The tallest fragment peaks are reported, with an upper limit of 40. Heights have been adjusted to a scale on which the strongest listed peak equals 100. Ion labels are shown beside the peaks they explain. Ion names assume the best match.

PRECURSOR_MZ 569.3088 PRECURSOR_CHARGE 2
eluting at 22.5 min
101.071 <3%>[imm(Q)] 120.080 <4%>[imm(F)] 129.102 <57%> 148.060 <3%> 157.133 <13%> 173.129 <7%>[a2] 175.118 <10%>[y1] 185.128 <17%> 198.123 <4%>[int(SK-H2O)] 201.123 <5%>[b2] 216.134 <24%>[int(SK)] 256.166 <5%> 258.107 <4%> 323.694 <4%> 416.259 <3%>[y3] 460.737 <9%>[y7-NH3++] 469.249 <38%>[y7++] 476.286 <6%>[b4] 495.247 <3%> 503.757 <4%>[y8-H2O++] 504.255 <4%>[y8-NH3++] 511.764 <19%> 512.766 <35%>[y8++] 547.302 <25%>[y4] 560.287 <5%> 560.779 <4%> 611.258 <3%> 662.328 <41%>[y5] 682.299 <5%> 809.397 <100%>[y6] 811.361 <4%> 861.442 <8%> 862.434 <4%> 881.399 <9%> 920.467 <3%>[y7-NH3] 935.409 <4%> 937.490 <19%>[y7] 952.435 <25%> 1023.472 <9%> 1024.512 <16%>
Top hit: LSKFDMQLR
Match confidence: 99%
Modifications: none
Calculated monoisotopic mass: 1136.6012 Da
Intensity explained: 61%
Backbone bonds with an ion: 7 of 8
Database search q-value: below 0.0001
Source protein: Cysteine--tRNA ligase (cysS, B2UQX2)
Observed mass: 1136.603 Da
Stretches of unproven order: Q7-L8

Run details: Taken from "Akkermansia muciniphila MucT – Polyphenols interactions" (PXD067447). Derived from Akkermansia muciniphila ATCC BAA-835. Experimental condition: strain: MucT (ATCC BAA-835); material: cells; medium: basal medium; treatment: vehicle control; time: 12 h. enzyme=trypsin. Note that the data were acquired on Orbitrap Exploris 480 with HCD fragmentation.